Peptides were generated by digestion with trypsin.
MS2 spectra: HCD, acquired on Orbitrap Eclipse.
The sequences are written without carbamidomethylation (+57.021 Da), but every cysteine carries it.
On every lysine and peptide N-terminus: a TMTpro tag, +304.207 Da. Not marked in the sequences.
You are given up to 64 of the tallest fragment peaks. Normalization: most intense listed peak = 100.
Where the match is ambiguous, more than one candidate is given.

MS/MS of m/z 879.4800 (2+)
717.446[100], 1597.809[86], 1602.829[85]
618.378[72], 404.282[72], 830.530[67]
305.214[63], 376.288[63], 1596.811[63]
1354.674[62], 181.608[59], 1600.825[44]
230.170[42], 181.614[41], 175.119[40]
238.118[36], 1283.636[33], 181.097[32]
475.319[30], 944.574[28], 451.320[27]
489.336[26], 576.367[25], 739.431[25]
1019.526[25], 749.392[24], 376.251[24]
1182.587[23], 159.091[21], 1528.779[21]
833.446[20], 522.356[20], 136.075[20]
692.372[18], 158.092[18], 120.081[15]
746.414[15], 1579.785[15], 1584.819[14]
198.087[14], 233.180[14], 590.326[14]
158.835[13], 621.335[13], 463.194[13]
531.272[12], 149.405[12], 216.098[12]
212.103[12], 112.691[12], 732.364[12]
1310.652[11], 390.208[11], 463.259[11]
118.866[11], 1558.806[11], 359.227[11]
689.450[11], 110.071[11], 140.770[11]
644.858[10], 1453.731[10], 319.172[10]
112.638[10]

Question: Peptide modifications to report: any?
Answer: The answer is no.

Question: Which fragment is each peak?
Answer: y1 +R = 175.12 | y3 +GS = 319.17 | y6 +GLT = 590.33 | y8 +GV = 746.41 | y9 +S = 833.45 | y10 +W = 1019.53 | y11 +Y = 1182.59 | y12 +T = 1283.64 | y13 +A = 1354.67 | b1 +V = 404.28 | b2 +A = 475.32 | b3 +T = 576.37 | b4 +Y = 739.43 | y1-NH3 = 158.09 | a1 = 376.29 | immonium Y = 136.08 | immonium W = 159.09 | cleaved tag = 305.21

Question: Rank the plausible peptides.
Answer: VATYWSGVGLTGSR
Certainty: near certain
Other possibilities: none found

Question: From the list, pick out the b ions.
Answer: b1, b2, b3 and b4.